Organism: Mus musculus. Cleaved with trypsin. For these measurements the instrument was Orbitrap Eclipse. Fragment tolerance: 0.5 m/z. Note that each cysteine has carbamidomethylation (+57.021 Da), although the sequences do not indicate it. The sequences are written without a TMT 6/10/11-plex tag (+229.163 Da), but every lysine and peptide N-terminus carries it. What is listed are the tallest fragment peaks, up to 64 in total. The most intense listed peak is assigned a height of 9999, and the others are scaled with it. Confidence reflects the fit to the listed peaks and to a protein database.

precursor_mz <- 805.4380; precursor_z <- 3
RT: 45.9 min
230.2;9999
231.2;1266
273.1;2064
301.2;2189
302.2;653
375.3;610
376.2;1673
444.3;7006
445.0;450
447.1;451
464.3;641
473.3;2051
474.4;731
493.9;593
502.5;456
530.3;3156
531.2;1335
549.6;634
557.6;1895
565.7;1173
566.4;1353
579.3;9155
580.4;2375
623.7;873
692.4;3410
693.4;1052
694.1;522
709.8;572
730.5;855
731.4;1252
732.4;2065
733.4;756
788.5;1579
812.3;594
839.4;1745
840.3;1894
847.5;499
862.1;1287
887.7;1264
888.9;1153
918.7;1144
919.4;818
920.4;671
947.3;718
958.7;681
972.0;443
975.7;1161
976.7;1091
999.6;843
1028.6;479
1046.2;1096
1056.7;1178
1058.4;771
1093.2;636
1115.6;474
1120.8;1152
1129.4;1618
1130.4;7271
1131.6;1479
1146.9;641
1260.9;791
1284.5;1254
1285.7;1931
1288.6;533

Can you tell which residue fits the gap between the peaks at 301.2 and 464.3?
Difference 163.1, in line with tyrosine (Y) (residue mass 163.1).

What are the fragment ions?
ion	m/z
y1	376.2
y2	473.3
y3	530.3
y4	887.7
y4^2	444.3
y6	1130.4
y6^2	565.7
y7^2	623.7
y10^2	788.5
y11^2	862.1
y12^2	918.7
b1	301.2
b2	464.3
b3	579.3
b4	692.4
b5	839.4
b6	999.6
b9	1284.5
a1	273.1
y2 13C	474.4
y3 13C	531.2
b3 13C	580.4
b4 13C	693.4

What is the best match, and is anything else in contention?
1. AYDLFCGLDQDKGPK, 0.99

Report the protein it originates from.
Sodium/glucose cotransporter 1 (Slc5a1, Q8C3K6), residues 606 to 620.

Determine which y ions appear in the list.
y1, y2, y3, y4, y6, y7, y10, y11 and y12.

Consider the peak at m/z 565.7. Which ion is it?
The annotation at m/z 565.7 is y6^2, which stands for the last 6 residues (QDKGPK), charge 2+.